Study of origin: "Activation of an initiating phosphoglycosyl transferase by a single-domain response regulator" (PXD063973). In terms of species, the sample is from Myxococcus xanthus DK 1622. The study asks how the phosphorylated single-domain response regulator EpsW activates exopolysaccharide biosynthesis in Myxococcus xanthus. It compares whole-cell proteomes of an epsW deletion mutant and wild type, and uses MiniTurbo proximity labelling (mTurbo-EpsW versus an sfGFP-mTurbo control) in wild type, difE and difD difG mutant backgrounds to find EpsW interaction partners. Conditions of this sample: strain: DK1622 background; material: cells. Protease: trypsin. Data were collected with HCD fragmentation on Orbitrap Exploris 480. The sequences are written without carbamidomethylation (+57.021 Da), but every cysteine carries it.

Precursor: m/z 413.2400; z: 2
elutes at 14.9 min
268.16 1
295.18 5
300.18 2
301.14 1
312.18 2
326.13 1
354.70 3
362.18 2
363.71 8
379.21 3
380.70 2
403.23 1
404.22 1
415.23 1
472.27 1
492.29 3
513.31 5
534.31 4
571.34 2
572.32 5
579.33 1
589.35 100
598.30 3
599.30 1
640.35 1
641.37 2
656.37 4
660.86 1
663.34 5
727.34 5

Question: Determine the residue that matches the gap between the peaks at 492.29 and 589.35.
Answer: Taking the difference yields 97.06, in agreement with proline (P), residue mass 97.05.

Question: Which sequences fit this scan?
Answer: {"VHPIGFR": 0.99}

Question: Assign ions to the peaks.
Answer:
| m/z | ion |
|---|---|
| 379.21 | y3 |
| 492.29 | y4 |
| 589.35 | y5 |
| 295.18 | y5^2 |
| 363.71 | y6^2 |
| 362.18 | y3-NH3 |
| 572.32 | y5-NH3 |
| 268.16 | internal PIG |
| 415.23 | internal PIGF |

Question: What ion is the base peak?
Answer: That peak, m/z 589.35, is y5: the last 5 residues (PIGFR), charge 1+.